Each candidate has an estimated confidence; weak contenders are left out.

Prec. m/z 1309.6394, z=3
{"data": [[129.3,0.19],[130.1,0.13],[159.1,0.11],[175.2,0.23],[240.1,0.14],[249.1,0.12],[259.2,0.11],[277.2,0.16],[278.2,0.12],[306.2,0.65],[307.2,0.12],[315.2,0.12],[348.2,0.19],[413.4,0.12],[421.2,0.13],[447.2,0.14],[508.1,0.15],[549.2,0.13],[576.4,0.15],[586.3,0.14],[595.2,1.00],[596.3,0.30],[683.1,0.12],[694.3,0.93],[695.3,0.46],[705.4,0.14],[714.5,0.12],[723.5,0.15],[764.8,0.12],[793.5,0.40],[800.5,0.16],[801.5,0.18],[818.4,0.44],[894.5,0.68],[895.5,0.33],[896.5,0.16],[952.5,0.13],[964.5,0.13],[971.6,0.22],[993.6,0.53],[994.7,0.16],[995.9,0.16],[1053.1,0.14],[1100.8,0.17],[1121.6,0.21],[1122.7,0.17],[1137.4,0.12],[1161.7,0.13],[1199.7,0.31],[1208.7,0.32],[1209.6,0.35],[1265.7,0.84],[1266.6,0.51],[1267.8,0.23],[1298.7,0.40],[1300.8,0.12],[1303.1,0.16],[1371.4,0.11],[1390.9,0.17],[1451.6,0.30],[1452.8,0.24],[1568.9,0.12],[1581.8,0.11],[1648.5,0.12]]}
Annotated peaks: {"175.2": "y1 +R", "306.2": "y2 +M", "421.2": "y3 +D", "595.2": "y5 +SS", "694.3": "y6 +V", "793.5": "y7 +V", "894.5": "y8 +T", "1121.6": "y10 +QV", "1208.7": "y11 +S", "1265.7": "y12 +G", "1451.6": "y13 +W", "277.2": "b2 +LY", "348.2": "b3 +A", "447.2": "b4 +V", "576.4": "b5 +E", "818.4": "b7 +KN", "1199.7": "b11", "1298.7": "b12 +V", "971.6": "b17++", "259.2": "b2-H2O", "800.5": "b7-H2O", "801.5": "b7-NH3", "249.1": "a2", "159.1": "imm. W", "596.3": "y5 13C", "695.3": "y6 13C", "895.5": "y8 13C", "1122.7": "y10 13C", "1266.6": "y12 13C", "1452.8": "y13 13C"}
Candidates:
1. LYAVEKNPNAVVTLENWQFEEWGSQVTVVSSDMR via the M+1 peak (75%)
2. LYAVEKNPNAVVTLENWQFEEWGSQ[Deamidated]VTVVSSDMR (10%)
3. another sequence or form (15%)
A deamidated peptide is hard to tell from a heavier isotope of the unmodified one.
Protein match: Protein arginine N-methyltransferase 5 (PRMT5, O14744) | Location: 388-421

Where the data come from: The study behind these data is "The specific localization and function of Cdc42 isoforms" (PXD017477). Organism(s): Homo sapiens. The study asks whether the two splice isoforms of CDC42, the ubiquitous (CDC42u) and the brain isoform (CDC42b), bind different partners. GFP-tagged constitutively active forms of each isoform, and a GFP-only control, were expressed in HEK cells and pulled down with GFP-Trap beads. Co-precipitated proteins were identified by LC-MS/MS with 4 replicates per condition. Experimental condition: strain: HEK; material: cell lysate; extract: GFP-Trap immunoprecipitation, on-bead trypsin/LysC digest; time: 2 days after transfection. Cleavage enzyme: trypsin. Recorded with HCD fragmentation (instrument: Orbitrap Fusion). The fragment scans are low resolution (about ±0.5 m/z).